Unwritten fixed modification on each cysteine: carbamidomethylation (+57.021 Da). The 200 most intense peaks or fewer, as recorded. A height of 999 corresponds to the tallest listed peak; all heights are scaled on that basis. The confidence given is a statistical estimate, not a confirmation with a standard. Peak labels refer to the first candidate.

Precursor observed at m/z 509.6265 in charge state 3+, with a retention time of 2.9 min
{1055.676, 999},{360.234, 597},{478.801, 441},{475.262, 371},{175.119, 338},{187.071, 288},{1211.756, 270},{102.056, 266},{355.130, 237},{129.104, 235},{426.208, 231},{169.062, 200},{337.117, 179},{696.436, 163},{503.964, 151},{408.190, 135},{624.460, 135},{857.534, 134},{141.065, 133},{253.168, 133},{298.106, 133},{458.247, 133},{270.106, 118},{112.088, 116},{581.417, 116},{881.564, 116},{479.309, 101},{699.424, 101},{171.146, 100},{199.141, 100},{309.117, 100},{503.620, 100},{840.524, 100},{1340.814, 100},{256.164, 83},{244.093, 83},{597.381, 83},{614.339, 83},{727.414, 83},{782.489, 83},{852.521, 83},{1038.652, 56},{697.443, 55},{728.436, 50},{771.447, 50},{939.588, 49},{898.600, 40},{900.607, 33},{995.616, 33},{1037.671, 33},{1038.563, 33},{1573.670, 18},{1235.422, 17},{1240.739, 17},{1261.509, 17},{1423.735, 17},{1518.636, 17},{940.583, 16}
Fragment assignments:
* 1055.676 = y9
* 360.234 = y3
* 478.801 = y8++
* 475.262 = y4
* 175.119 = y1
* 187.071 = b2
* 1211.756 = y11
* 102.056 = a1
* 355.130 = b4-H2O
* 169.062 = b2-H2O
* 857.534 = y7
* 298.106 = b3-H2O
* 112.088 = imm. R-NH3
* 699.424 = y13++
* 503.620 = p-H2O+++
* 1340.814 = y12
* 256.164 = internal GVV
* 244.093 = internal GEG
* 614.339 = y5-NH3
* 727.414 = y6-NH3
* 1038.652 = y9-NH3
* 939.588 = y8-NH3
Call: EGEGVVVLLRN[+0.9840]GKR - 0.95
Molecular formula: C65H115N21O21
Monoisotopic mass: 1525.8576 Da
Precursor mass error: +0.0 ppm
Bond coverage: 9 of 13
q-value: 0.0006
Order not shown by the fragments: G4-V5, L8-R10, G12-K13

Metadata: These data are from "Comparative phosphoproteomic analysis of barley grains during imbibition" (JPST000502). The study asks how after-ripening, which reduces grain dormancy, changes phosphosignaling in barley embryos during water imbibition. Freshly harvested and after-ripened half-grains were imbibed for 0, 1, 3 and 10 h, and the phosphoproteomes of the dissected embryos were compared. Sample details: organism: Hordeum vulgare; strain: Golden Promise; material: embryo; extract: phosphopeptide enrichment (HAMMOC, titania). The digest was prepared with trypsin. Acquisition was done on TripleTOF 5600.